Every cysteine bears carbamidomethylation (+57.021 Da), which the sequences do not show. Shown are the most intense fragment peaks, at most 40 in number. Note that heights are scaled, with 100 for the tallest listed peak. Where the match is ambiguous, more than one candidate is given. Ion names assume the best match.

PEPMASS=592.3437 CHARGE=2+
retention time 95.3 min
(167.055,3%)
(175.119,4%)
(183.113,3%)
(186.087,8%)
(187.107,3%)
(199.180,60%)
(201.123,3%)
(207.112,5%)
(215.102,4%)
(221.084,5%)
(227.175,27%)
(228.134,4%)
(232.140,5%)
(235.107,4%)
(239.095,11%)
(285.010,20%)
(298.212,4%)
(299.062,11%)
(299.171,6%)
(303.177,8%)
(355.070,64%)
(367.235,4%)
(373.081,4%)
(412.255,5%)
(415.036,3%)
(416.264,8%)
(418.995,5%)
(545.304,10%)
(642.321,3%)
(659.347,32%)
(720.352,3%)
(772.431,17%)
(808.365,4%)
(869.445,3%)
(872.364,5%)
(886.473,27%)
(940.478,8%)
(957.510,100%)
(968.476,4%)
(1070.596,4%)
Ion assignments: 175.12: y1 | 232.14: y2 | 303.18: y3 | 416.26: y4 | 545.30: y5 | 659.35: y6 | 772.43: y7 | 886.47: y8 | 957.51: y9 | 1070.60: y10 | 227.18: b2 | 298.21: b3 | 412.26: b4 | 642.32: y6-NH3 | 869.45: y8-NH3 | 940.48: y9-NH3 | 199.18: a2 | 186.09: int. AN | 228.13: int. NL | 299.17: int. IAN
Match: LIANLNEIAGR, probability 99%
Chemical formula: C51H90N16O16 | Theoretical neutral mass: 1182.6721 Da | Mass error: +0.7 ppm | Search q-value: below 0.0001 | Source protein: Argininosuccinate synthase (argG, O67213) | Location: 241-251 | Species: Aquifex aeolicus | Order not fixed by the main ion series: none

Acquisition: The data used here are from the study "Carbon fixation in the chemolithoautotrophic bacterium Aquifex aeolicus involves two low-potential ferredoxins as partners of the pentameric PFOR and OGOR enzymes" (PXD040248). Source species: Aquifex aeolicus. Sample details: strain: VF5; material: cells; medium: SME mineral medium with thiosulfate under H2/CO2; time: late exponential phase; extract: total protein extract (5% SDS), S-Trap digestion. Digestion of the proteins employed trypsin. Spectra were recorded on Q Exactive using HCD fragmentation.